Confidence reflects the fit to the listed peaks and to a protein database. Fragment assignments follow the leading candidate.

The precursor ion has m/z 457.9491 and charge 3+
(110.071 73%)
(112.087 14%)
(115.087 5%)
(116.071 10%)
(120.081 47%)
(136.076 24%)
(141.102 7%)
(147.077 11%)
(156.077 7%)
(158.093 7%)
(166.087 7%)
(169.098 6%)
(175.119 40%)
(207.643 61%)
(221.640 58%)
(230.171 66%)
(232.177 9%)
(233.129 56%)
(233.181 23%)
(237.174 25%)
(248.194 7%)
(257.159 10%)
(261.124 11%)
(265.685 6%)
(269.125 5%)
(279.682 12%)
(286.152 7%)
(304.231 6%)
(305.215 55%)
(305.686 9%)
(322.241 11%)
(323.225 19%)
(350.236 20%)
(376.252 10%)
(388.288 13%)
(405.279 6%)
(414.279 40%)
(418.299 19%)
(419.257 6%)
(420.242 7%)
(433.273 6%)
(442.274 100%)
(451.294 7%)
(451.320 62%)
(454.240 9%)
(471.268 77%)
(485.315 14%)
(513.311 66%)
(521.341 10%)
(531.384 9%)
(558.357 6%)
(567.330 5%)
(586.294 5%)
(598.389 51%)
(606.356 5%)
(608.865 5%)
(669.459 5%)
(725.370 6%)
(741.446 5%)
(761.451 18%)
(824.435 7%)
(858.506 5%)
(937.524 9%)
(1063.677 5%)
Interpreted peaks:
y1 175.12
y4 471.27
y5 586.29
b1 418.30
b2 531.38
b5(2+) 451.29
y1-NH3 158.09
y2-NH3 286.15
y4-NH3 454.24
y6-NH3 725.37
y7-NH3 824.44
y8-NH3 937.52
imm R-NH3 112.09
intact tag 305.22
Candidate: [TMTpro]-LLVRDPAQR - 99%
Modified residues: a TMTpro tag on the N-terminus | Elemental formula: C54[13C]7H107N17[15N]2O16 | Intensity explained: 20% | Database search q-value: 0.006 | Observed mass: 1370.825 Da

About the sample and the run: Organism(s): Homo sapiens. The sample: strain: LNCaP; material: nuclear lysate. The proteins had been digested by trypsin. The instrument in this experiment was Orbitrap Exploris 480; ions were fragmented by HCD.